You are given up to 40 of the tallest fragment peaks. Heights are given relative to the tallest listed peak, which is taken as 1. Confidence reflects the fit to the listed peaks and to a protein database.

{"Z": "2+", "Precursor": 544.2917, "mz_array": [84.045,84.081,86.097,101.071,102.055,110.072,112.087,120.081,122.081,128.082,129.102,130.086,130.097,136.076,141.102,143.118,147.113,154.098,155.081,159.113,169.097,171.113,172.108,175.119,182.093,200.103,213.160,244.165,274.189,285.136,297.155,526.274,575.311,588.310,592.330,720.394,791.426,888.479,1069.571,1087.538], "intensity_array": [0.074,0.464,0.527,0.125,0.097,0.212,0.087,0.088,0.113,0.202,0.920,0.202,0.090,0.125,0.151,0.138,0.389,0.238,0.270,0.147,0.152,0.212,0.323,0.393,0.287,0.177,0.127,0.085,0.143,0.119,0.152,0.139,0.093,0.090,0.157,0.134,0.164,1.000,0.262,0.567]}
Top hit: QAPAQSTSGLK (0.99)
PTMs: none; Molecular formula: C45H78N14O17; Calculated monoisotopic mass: 1086.5669 Da; Matched intensity: 54%; Bond coverage: 5 of 10; From protein: Bud emergence protein 1 (BEM1, P29366); Location: 467-477; Taxon: Saccharomyces cerevisiae; Stretches of unproven order: Q1-A2, S6-L10
Fragment assignments: 147.113: y1, 592.330: y6, 720.394: y7, 791.426: y8, 888.479: y9, 200.103: b2, 297.155: b3, 129.102: y1-H2O, 130.086: y1-NH3, 182.093: b2-H2O, 101.071: a1, 172.108: a2, 84.045: Imm-Q-NH3, 84.081: Imm-K-NH3, 86.097: Imm-L/I

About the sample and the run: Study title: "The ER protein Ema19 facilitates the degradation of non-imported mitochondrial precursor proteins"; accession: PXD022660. The study covers Chlamydomonas reinhardtii and Saccharomyces cerevisiae. Proteins were digested with trypsin. Run on Q Exactive HF. Fragments with a clear isotope pattern were recalculated as singly charged ions.